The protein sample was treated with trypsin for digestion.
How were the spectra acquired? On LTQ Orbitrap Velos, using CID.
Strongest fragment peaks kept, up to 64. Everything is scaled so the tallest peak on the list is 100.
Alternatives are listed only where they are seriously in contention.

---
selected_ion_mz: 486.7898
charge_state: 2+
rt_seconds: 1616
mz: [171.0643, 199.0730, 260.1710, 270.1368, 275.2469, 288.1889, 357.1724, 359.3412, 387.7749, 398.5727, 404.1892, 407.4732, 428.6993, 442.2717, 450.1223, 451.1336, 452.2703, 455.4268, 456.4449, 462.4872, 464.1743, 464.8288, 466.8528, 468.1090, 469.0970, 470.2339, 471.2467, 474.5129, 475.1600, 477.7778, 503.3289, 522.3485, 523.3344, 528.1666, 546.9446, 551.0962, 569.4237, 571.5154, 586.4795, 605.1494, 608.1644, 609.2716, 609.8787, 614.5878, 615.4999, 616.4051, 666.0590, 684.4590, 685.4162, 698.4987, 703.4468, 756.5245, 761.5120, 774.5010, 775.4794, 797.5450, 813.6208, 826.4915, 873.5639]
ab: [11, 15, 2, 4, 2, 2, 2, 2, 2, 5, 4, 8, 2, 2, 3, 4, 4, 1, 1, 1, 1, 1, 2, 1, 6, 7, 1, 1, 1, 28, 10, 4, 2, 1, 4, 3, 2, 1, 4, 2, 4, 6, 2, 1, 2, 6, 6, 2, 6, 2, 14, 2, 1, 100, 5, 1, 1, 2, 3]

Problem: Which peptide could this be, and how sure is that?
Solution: TPASLKIDK, probability 0.95

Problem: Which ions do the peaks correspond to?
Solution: 503.33 is y4, 616.41 is y5, 703.45 is y6, 774.50 is y7, 270.14 is b3, 357.17 is b4, 826.49 is b8, 685.42 is y6-18, 452.27 is b5-18, 477.78 is parent-18^2

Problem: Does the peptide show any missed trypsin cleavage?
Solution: 1 altogether: after K6.

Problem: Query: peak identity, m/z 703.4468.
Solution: Identity of m/z 703.4468: y6 - the last 6 residues (SLKIDK), charge 1+.

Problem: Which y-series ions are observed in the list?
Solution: y4, y5, y6 and y7.

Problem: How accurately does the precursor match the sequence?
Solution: Taking 486.7898 as the calculated m/z, the error equals -0.1 ppm.